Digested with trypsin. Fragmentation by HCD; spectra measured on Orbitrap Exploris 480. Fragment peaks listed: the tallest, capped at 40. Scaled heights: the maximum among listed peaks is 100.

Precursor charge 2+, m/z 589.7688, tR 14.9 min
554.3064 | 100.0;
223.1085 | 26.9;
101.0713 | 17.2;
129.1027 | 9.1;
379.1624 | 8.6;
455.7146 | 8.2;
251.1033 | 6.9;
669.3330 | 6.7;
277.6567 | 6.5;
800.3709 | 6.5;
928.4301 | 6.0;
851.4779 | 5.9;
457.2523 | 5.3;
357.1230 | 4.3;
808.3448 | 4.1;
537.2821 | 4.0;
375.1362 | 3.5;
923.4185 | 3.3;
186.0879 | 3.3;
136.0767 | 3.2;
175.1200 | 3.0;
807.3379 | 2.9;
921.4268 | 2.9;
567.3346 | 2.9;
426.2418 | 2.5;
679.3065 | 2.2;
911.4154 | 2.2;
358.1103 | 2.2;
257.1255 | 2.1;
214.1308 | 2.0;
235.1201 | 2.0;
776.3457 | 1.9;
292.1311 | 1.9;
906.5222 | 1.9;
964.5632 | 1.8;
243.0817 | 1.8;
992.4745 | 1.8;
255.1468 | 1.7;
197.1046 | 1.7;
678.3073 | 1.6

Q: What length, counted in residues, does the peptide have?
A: 10 residues in total.

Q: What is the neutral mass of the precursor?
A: It comes to 1177.523 Da, via (m/z − 1.00728) × 2.

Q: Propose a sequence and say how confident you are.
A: SYQMDPPNAR (very high)

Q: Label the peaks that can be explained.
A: 175.1200 = y1, 457.2523 = y4, 554.3064 = y5, 277.6567 = y5^2, 669.3330 = y6, 800.3709 = y7, 928.4301 = y8, 251.1033 = b2, 379.1624 = b3, 537.2821 = y5-17, 455.7146 = y8-18^2, 223.1085 = a2, 186.0879 = internal NA, 292.1311 = internal YQ, 375.1362 = internal QMD, 101.0713 = imm(Q), 136.0767 = imm(Y)

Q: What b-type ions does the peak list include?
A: b2 and b3.